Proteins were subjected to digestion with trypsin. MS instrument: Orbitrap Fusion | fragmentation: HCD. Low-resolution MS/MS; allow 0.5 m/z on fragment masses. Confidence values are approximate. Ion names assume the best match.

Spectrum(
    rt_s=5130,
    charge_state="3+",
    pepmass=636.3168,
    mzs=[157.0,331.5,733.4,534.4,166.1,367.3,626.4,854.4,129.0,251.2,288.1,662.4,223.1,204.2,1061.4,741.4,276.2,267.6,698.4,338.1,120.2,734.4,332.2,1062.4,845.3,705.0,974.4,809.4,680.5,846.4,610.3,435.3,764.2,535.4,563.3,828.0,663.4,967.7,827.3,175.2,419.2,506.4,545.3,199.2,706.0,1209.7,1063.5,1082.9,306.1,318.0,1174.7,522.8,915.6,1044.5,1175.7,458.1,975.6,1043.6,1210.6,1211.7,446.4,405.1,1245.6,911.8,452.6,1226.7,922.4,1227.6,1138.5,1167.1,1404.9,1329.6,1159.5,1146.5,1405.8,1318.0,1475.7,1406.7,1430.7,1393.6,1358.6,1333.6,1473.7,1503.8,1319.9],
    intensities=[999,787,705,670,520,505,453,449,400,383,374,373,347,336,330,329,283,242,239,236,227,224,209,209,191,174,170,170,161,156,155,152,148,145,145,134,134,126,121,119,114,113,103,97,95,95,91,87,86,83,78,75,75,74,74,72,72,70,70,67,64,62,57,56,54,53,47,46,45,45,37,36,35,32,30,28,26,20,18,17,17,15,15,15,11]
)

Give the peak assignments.
166.1  y1 +F
698.4  y6
845.3  y7 +F
974.4  y8 +E
1061.4  y9 +S
1174.7  y10 +L
1245.6  y11 +A
251.2  b2 +HI
338.1  b3 +S
435.3  b4 +P
534.4  b5 +V
267.6  b5^2
662.4  b6 +Q
331.5  b6^2
733.4  b7 +A
367.3  b7^2
1209.7  b11
705.0  b13^2 +KA
828.0  b15^2 +MD
827.3  y7-H2O
915.6  b9-H2O
223.1  a2
120.2  Imm-F
535.4  b5 isotope
663.4  b6 isotope
734.4  b7 isotope
975.6  y8 isotope
1210.6  b11 isotope

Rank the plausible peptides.
HISPVQALSEFKAMDSF
Estimated confidence: high, 99%

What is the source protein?
Catenin alpha-2 (Ctnna2, Q61301), residues 937 to 953.

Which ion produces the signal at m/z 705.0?
The signal at m/z 705.0 is annotated b13^2: the first 13 residues (HISPVQALSEFKA), charge 2+.